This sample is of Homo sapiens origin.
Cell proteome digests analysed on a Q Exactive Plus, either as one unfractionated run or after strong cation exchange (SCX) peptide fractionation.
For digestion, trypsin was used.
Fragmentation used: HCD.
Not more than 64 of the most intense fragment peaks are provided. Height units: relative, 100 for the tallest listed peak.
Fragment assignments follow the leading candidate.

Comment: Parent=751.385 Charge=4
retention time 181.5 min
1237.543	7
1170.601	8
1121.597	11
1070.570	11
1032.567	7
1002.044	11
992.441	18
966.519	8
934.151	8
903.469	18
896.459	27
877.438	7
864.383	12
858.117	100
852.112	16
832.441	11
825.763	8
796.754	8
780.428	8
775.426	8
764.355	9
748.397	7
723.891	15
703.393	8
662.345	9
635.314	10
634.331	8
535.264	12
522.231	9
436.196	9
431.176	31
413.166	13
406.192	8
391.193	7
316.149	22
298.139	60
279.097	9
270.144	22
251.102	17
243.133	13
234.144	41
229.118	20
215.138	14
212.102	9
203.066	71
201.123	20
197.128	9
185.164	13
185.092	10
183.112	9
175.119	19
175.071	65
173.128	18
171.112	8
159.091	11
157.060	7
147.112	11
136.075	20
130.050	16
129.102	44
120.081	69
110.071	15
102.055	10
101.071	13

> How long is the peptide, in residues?
The peptide is 27 residues long.

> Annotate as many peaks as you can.
- y1, 147.11
- y2, 234.14
- y4, 406.19
- y6, 662.35
- y7, 775.43
- y9, 1032.57
- y13^2, 723.89
- y14^2, 780.43
- y17^2, 966.52
- y18^2, 1002.04
- y19^2, 1070.57
- y21^3, 796.75
- y22^3, 825.76
- y23^3, 858.12
- y24^3, 896.46
- y25^3, 934.15
- b2, 203.07
- b3, 316.15
- b4, 431.18
- y1-H2O, 129.10
- b3-H2O, 298.14
- b4-H2O, 413.17
- a2, 175.07
- int SL-CO, 173.13
- int SL-H2O, 183.11
- int PS, 185.09
- int LT-H2O, 197.13
- int SL, 201.12
- int LT, 215.14
- int LD, 229.12
- int EI, 243.13
- immonium Q, 101.07
- immonium E, 102.06
- immonium H, 110.07
- immonium F, 120.08

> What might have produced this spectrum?
* DSLDPSFTHAMQLLTAEIEKIQKGDSK, confident, 99%

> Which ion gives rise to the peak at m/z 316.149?
The peak at m/z 316.149 belongs to b3, i.e. the first 3 residues (DSL), charge 1+.